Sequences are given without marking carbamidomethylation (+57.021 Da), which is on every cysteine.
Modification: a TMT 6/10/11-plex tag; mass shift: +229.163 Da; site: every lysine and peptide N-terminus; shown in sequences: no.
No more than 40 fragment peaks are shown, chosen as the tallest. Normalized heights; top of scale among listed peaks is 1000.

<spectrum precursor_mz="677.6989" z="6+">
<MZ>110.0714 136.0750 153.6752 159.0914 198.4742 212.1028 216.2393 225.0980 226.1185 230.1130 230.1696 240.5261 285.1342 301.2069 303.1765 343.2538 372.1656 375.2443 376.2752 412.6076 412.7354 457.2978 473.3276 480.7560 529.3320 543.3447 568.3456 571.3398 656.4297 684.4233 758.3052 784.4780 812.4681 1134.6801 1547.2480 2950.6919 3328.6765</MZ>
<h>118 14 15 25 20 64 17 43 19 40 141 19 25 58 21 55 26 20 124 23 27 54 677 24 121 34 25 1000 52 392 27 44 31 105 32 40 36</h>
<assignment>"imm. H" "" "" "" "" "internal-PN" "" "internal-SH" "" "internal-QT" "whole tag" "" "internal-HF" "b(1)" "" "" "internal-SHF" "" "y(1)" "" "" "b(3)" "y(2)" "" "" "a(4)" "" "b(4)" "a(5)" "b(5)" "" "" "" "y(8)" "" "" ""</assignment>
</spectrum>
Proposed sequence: AVGNIVTGTDEQTQVVLNCDVLSHFPNLLSHPK (possible)
Observed mass: 4060.150 Da

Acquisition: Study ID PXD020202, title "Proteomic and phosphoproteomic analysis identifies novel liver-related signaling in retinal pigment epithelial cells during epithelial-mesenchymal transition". Organism: Homo sapiens. Experimental condition: strain: hiPSC-derived retinal pigment epithelium (from IMR-90 fibroblast iPSCs); material: cells. Enzyme used for proteolysis: trypsin. Instrument of acquisition: Q Exactive. These are deconvoluted peaks, so an ion of higher charge, the precursor included, can appear at its 1+ m/z.